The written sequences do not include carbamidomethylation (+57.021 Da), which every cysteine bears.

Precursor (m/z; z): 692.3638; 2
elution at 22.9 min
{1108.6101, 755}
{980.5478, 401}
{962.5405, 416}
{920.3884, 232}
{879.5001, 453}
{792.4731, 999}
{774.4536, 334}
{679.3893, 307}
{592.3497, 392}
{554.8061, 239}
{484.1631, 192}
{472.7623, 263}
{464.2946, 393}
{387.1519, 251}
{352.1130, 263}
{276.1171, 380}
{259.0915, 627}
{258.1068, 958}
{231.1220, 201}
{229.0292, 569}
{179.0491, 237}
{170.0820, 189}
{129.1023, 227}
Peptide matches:
1. KHVVQSISTQQE, probability 99%
Calculated mass: 1382.7154 Da; Bond coverage: 7 of 11; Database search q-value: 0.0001; Precursor neutral mass: 1382.713 Da; Residues whose order the peaks leave open: K1-V4, Q11-E12
Peak annotations: y2-H2O at 258.11, y2-NH3 at 259.09, y2 at 276.12, y3-NH3 at 387.15, b4 at 464.29, b10(2+) at 554.81, b5 at 592.35, b6 at 679.39, b7-H2O at 774.45, b7 at 792.47, b8 at 879.50, b9-H2O at 962.54, b9 at 980.55, b10 at 1108.61

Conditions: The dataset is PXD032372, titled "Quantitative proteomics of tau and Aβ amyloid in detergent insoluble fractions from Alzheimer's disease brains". Source species: Homo sapiens. Recorded for this sample: material: frontal cortex; clinical group: Alzheimer's disease. Protein cleavage by Lys-N. Instrument used: Orbitrap Eclipse. Fragmentation used: HCD.